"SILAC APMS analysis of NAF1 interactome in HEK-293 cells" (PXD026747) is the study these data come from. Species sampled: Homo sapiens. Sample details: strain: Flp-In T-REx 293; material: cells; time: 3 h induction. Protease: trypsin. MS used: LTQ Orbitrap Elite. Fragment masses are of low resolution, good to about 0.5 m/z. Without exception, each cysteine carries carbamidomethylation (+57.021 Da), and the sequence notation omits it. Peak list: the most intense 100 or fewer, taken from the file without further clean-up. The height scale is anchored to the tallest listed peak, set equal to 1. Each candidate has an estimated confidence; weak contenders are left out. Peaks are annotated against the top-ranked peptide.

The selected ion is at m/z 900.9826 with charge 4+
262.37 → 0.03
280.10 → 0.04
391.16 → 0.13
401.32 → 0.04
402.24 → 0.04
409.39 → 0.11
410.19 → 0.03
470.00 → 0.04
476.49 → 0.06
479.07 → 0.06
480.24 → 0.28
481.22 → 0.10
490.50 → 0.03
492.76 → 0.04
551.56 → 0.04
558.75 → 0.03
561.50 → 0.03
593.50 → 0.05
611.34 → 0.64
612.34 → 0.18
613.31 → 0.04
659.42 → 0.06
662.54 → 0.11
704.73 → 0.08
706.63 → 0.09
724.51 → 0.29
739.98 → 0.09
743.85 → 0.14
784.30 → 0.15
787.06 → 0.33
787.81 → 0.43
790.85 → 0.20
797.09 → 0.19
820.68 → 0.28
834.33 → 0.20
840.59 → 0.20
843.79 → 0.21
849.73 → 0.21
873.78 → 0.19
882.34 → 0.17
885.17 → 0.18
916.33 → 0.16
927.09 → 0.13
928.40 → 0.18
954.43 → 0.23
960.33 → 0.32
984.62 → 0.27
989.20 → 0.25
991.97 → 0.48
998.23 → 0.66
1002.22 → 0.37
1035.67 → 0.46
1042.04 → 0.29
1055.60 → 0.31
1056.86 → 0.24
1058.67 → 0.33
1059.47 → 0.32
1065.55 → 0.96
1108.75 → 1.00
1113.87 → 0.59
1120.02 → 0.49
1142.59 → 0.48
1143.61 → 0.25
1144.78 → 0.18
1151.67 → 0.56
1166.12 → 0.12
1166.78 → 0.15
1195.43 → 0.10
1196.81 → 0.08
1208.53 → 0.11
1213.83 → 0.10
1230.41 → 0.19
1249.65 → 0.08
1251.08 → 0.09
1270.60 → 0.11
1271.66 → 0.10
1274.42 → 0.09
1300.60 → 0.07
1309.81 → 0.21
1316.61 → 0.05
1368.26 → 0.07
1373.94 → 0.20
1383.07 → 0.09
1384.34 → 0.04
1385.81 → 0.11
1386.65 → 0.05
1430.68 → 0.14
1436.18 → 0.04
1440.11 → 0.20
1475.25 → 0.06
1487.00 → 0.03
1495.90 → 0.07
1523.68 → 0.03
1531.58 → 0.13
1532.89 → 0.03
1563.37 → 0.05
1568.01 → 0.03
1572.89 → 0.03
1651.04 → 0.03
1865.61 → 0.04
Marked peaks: [(280.10, "y2"), (409.39, "y3"), (480.24, "y4"), (611.34, "y5"), (724.51, "y6"), (984.62, "y8"), (492.76, "y8^2+"), (1055.60, "y9"), (1142.59, "y10"), (1270.60, "y12"), (1385.81, "y13"), (743.85, "y14^2+"), (561.50, "b5"), (662.54, "b12^2+"), (784.30, "b15^2+"), (928.40, "b18^2+"), (1108.75, "b21^2+"), (1166.12, "b22^2+"), (797.09, "b23^3+"), (1230.41, "b24^2+"), (849.73, "b25^3+"), (1383.07, "b27^2+"), (391.16, "y3-H2O"), (1373.94, "b27-H2O^2+"), (1487.00, "b29-H2O^2+"), (1196.81, "a11"), (410.19, "y3 isotope"), (481.22, "y4 isotope"), (612.34, "y5 isotope"), (1143.61, "y10 isotope"), (1271.66, "y12 isotope"), (1386.65, "y13 isotope")]
Top candidate: LK(+4.03)PAFIK(+4.03)PYGTVTAANSSFLTDGASAM(+15.99)LIMAEEK(+4.03), probability 99%
Modified residues: a SILAC label on K2, a SILAC label on K7, oxidation on M27 and a SILAC label on K34
Formula: C161H246[2H]12N38O50S2
Explained intensity: 34%
Bonds covered: 17 of 33
From protein: Trifunctional enzyme subunit beta, mitochondrial (HADHB, P55084)
Position in protein: 292-325
Taxon: Homo sapiens
Residues the ladder does not order: L1-F5, I6-V12, T13-A15, N16-S18, F19-L20, E33-K34